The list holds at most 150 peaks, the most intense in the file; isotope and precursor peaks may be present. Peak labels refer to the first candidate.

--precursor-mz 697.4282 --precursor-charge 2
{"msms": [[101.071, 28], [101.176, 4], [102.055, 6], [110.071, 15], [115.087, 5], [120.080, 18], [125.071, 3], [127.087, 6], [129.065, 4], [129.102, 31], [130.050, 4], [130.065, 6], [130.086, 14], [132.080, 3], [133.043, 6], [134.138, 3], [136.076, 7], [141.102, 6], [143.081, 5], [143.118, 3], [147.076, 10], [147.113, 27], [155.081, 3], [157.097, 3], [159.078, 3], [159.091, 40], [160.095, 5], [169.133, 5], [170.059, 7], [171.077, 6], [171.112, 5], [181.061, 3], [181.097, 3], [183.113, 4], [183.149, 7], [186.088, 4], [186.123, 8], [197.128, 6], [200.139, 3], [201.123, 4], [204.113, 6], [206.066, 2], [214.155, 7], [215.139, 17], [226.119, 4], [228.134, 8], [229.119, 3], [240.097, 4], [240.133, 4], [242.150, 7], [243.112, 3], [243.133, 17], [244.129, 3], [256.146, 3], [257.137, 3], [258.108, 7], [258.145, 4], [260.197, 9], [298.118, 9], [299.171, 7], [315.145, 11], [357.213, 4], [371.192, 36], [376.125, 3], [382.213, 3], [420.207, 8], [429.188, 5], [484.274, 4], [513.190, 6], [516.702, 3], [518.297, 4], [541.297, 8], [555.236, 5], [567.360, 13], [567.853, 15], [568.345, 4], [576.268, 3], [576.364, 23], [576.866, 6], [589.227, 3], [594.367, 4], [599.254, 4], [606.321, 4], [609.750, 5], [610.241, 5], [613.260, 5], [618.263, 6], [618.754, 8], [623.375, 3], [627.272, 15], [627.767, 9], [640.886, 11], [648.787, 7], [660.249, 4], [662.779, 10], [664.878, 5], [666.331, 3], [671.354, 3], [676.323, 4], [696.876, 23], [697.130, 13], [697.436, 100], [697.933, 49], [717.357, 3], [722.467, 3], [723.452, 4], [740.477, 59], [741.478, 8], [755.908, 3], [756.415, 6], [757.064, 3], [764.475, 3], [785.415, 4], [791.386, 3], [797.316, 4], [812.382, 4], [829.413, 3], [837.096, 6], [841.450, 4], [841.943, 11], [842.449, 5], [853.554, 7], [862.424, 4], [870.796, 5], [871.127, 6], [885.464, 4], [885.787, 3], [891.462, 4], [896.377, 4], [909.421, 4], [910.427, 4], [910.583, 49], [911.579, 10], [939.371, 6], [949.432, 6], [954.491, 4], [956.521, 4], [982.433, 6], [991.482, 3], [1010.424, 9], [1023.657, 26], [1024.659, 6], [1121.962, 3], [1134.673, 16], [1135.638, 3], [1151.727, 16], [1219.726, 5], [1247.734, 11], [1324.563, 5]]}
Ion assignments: {"147.113": "y1 +K", "260.197": "y2 +L", "740.477": "y6", "853.554": "y7 +I", "910.583": "y8 +G", "1023.657": "y9 +L", "1151.727": "y10 +Q", "576.364": "y10^2", "640.886": "y11^2 +E", "243.133": "b2 +LE", "371.192": "b3 +Q", "484.274": "b4 +L", "541.297": "b5 +G", "518.297": "b9^2", "1134.673": "b10 +V", "1247.734": "b11 +L", "129.102": "y1-H2O", "130.086": "y1-NH3", "723.452": "y6-NH3", "567.853": "y10-NH3^2", "215.139": "a2", "299.171": "int. QLG", "594.367": "int. PRQVL", "101.071": "immonium Q", "102.055": "immonium E", "576.866": "y10^2 iso1", "741.478": "y6 iso1", "911.579": "y8 iso1", "1024.659": "y9 iso1"}
Call: LEQLGIPRQVLK
Estimated probability: 0.99
Next best: none
Precursor error: -2.5 ppm
Bond coverage: 9 of 11
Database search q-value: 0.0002
From protein: Rho GTPase-activating protein 1 (ARHGAP1, Q07960)
Location: 201-212
Taxon: Homo sapiens
Observed mass: 1392.842 Da

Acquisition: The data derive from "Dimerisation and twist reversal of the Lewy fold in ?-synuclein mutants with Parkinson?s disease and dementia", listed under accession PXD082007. This sample is of Homo sapiens origin. Experimental condition: material: brain; extract: sarkosyl-insoluble fraction; method: label-free LC-MS/MS, Q Exactive Plus. Protease used: trypsin. The peptide ions were fragmented by HCD.